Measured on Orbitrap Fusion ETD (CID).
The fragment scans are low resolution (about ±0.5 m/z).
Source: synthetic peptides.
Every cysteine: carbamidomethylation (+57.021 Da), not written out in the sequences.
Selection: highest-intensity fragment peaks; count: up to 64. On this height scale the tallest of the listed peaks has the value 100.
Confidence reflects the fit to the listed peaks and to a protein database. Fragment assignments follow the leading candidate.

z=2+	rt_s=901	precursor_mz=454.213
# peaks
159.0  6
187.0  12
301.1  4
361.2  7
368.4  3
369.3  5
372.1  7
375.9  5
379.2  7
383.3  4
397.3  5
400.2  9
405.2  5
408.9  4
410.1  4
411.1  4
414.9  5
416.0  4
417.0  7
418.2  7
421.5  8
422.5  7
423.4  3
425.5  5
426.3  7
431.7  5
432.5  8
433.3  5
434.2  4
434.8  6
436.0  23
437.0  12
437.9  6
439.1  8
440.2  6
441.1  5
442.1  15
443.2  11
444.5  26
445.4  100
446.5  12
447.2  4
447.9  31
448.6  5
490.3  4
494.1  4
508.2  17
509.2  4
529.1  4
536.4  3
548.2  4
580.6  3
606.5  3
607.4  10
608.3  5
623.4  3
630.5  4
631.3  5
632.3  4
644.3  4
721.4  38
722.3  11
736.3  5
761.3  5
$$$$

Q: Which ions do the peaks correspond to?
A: {"187.0": "b2", "301.1": "b3", "379.2": "y3", "400.2": "b4", "445.4": "prec-18^2", "490.3": "y4-18", "508.2": "y4", "509.2": "y4 isotope", "529.1": "b5", "607.4": "y5", "608.3": "y5 isotope", "721.4": "y6", "722.3": "y6 isotope", "761.3": "b7"}

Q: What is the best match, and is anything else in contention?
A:
* GENVETMK 99%

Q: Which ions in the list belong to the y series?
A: y3, y4, y5 and y6.

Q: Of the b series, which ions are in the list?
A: b2, b3, b4, b5 and b7.

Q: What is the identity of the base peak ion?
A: The identity of the m/z 445.4 peak is prec-18^2: the whole peptide after loss of water.